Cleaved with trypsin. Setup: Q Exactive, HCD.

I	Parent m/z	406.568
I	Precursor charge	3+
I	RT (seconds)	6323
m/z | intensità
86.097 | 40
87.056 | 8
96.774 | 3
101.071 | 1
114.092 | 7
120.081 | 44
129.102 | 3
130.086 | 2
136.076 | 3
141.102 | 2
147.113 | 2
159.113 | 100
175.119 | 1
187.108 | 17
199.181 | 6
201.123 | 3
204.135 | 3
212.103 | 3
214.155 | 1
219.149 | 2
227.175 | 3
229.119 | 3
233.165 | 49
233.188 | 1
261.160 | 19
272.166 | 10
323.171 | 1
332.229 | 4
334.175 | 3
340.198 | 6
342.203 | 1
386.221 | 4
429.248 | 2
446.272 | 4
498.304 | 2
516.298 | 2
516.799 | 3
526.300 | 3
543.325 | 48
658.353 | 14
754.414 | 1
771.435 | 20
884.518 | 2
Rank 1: SVFIIDPNK[Carbamidomethyl]K
Estimated confidence: 75%
Alternatives: other, probability 25%
Measured neutral mass: 1216.682 Da
Fragment assignments: y1 147.11 | y2 332.23 | y3 446.27 | y4 543.33 | y4++ 272.17 | y5 658.35 | y6 771.44 | y6++ 386.22 | y7 884.52 | y8++ 516.30 | b2 187.11 | b3 334.18 | y1-H2O 129.10 | y1-NH3 130.09 | y4-NH3 526.30 | b4-H2O 429.25 | b7-H2O 754.41 | a2 159.11 | II-CO internal 199.18 | ID-CO internal 201.12 | PN internal 212.10 | II internal 227.18 | ID internal 229.12 | FI-CO internal 233.17 | FI internal 261.16 | IID internal 342.20 | imm. L/I 86.10 | imm. N 87.06 | imm. F 120.08